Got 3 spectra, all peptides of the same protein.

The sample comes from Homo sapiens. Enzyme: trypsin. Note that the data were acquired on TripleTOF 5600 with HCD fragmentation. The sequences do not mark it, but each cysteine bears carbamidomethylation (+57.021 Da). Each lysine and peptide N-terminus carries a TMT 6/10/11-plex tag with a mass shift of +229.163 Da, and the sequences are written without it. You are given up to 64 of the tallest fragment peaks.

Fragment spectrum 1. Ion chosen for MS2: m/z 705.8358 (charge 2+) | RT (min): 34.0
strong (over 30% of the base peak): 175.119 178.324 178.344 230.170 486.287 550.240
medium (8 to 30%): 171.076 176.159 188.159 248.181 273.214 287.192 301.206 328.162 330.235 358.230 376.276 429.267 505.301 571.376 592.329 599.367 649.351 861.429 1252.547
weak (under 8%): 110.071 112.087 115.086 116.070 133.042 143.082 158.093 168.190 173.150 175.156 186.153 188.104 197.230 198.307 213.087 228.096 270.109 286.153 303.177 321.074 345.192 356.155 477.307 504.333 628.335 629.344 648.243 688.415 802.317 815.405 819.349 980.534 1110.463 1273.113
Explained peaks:
mz,ion
112.087,immonium R-NH3
133.042,immonium C(cam)
158.093,y1-NH3
175.119,y1
230.170,whole tag
270.109,internal-GPD
273.214,a1
286.153,y2-NH3
301.206,b1
303.177,y2
330.235,a2
358.230,b2
477.307,a3
505.301,b3
550.240,y4
592.329,b4
648.243,y5-NH3
649.351,b5
802.317,y7-NH3
819.349,y7
861.429,b7
1110.463,y10
ID: AGFSGPDCSQR, 99%

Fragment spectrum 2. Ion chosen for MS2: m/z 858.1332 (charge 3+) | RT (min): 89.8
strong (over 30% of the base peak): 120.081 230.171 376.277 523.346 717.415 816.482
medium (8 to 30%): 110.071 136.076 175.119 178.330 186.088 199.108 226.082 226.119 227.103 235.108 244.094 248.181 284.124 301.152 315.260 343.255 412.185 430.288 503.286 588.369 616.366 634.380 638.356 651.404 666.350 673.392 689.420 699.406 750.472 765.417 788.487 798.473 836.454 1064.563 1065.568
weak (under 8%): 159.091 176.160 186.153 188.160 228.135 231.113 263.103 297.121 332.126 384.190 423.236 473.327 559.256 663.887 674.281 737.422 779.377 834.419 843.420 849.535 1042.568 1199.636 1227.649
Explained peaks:
mz,ion
120.081,immonium F
159.091,immonium W
186.088,internal-GQ
199.108,internal-PE-CO
227.103,internal-PE
228.135,internal-VQ
230.171,whole tag
235.108,internal-SF
263.103,internal-FD
284.124,internal-PEG
315.260,a1
343.255,b1
376.277,y1
412.185,internal-PEGQ
430.288,b2
523.346,y2
559.256,internal-PEGQF
588.369,a3
616.366,b3
634.380,y3-NH3
651.404,y3
674.281,internal-PEGQFD
689.420,a4
699.406,b4-H2O
717.415,b4
750.472,y4
788.487,a5
798.473,b5-H2O
816.482,b5
849.535,y5
1227.649,b9
ID: LSWTVPEGQFDSFVVQFK, 99%

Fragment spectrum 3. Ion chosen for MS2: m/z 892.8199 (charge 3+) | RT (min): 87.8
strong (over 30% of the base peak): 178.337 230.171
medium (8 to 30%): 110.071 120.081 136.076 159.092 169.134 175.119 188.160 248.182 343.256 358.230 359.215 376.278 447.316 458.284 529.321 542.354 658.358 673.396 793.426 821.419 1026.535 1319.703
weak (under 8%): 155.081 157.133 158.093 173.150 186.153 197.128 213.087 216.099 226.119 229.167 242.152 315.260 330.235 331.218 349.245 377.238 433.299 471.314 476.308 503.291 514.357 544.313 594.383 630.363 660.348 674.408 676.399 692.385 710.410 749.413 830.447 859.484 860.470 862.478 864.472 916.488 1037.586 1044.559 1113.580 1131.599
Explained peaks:
mz,ion
120.081,immonium F
158.093,y1-NH3
159.092,immonium W
175.119,y1
216.099,internal-TGG
230.171,whole tag
315.260,a1
343.256,b1
471.314,b2
503.291,y5
514.357,a3
542.354,b3
660.348,y13^2
673.396,b4
821.419,y8-NH3
859.484,b5
916.488,b6
1026.535,y10
1044.559,b7
1113.580,b8-H2O
1131.599,b8
1319.703,y13
ID: LQAMWGQSLLPPVSTSFTTGGLR, 99%

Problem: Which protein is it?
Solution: Tenascin-X (TNXB, P22105).